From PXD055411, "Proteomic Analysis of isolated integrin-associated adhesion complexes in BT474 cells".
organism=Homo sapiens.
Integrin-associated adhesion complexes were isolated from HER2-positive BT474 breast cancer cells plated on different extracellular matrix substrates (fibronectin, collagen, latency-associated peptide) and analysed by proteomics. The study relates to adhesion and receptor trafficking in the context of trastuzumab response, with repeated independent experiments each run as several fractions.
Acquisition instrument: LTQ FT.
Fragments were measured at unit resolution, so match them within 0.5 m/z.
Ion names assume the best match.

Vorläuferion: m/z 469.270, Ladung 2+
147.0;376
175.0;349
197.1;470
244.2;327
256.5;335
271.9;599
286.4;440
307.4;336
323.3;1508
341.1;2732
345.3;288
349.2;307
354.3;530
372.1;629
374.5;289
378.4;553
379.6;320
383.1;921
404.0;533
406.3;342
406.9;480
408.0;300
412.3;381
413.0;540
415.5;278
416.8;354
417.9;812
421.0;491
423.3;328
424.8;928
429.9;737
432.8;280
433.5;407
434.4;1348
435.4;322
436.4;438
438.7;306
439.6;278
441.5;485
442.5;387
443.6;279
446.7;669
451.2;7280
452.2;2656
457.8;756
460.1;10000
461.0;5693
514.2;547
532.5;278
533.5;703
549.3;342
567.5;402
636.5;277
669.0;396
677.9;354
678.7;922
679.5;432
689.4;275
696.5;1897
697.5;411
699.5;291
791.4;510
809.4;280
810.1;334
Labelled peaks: 460.1 [precursor-H2O^2], 696.5 [y5], 791.4 [b6], 697.5 [y5 isotope], 412.3 [y3], 147.0 [y1], 809.4 [y6]
Best hit: QLQRQHK [55%]; or KP[Oxidation]EP[Oxidation]LPPK [5%]
Measured neutral mass: 936.525 Da